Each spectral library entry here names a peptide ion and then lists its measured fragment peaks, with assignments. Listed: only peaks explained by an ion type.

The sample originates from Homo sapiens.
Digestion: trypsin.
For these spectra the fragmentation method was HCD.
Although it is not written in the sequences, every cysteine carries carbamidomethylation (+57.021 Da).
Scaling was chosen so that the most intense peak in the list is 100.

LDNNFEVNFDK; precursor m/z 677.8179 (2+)
(102.0558 31) (imm. E)
(120.0813 90) (imm. F)
(129.1027 100) (y1-H2O)
(130.0868 52) (y1-NH3)
(147.1131 89) (y1)
(201.1238 56) (a2)
(229.0945 17) (int. NN)
(229.1196 40) (b2)
(230.0778 18) (int. DN)
(262.1434 35) (y2)
(277.1205 16) (int. FE)
(343.1633 16) (b3)
(409.2101 33) (y3)
(523.2531 62) (y4)
(622.3245 53) (y5)
(751.3625 58) (y6)
(898.4302 40) (y7)
(1126.5272 16) (y9)
Match confidence: 99%

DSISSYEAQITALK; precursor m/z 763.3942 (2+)
(129.1028 90) (y1-H2O)
(130.0870 37) (y1-NH3)
(136.0762 100) (imm. Y)
(147.1135 60) (y1)
(203.0673 23) (b2)
(260.1966 18) (y2)
(298.1400 37) (b3-H2O)
(432.2840 24) (y4)
(744.4673 27) (y7)
(873.5126 31) (y8)
(1036.5741 26) (y9)
(1123.6031 23) (y10)
(1210.6353 38) (y11)
Match confidence: 99%

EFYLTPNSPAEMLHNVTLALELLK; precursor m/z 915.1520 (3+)
(212.1034 10) (int. PN)
(215.1393 12) (int. LT)
(249.1240 43) (a2)
(249.1599 12) (int. YL-CO)
(259.1084 12) (b2-H2O)
(260.1971 11) (y2)
(277.1194 62) (b2)
(277.1549 12) (int. YL)
(299.1351 13) (int. PNS)
(311.1390 7) (int. FY)
(373.2816 14) (y3)
(422.1712 27) (b3-H2O)
(440.1822 36) (b3)
(502.3244 10) (y4)
(553.2667 7) (b4)
(636.3036 17) (b5-H2O)
(686.4456 11) (y6)
(896.5081 28) (y16 2+)
(900.5786 14) (y8)
(940.0253 19) (y17 2+)
(997.0446 11) (y18 2+)
(999.6522 8) (y9)
(1037.0619 12) (y19-NH3 2+)
(1045.5709 100) (y19 2+)
(1087.5896 7) (y20-NH3 2+)
(1096.0984 29) (y20 2+)
(1113.6909 18) (y10)
(1250.7506 25) (y11)
(1363.8457 11) (y12)
(1494.8755 7) (y13)
(1792.0177 9) (y16)
Match confidence: 99%

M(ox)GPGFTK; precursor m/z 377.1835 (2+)
(70.0660 100) (imm. P)
(74.0609 44) (imm. T)
(84.0816 85) (imm. K-NH3)
(120.0814 45) (imm. F)
(129.1028 55) (y1-H2O)
(130.0870 28) (y1-NH3)
(147.1133 49) (y1)
(230.1511 9) (y2-H2O)
(248.1612 13) (y2)
(275.1547 13) (y5 2+)
(345.1859 32) (p-CH4SO 2+)
Match confidence: 98%

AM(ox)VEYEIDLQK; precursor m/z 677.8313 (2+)
(101.0717 18) (imm. Q)
(102.0557 23) (imm. E)
(129.1029 58) (y1-H2O)
(130.0869 33) (y1-NH3)
(136.0762 100) (imm. Y)
(147.1134 52) (y1)
(155.0820 19) (b2-CH4SO)
(219.0806 80) (b2)
(258.1452 30) (y2-NH3)
(318.1497 19) (b3)
(388.2564 17) (y3)
(503.2859 20) (y4)
(521.2253 15) (int. VEYE)
(908.4750 25) (y7)
(1037.5199 19) (y8)
(1136.5881 25) (y9)
Match confidence: 99%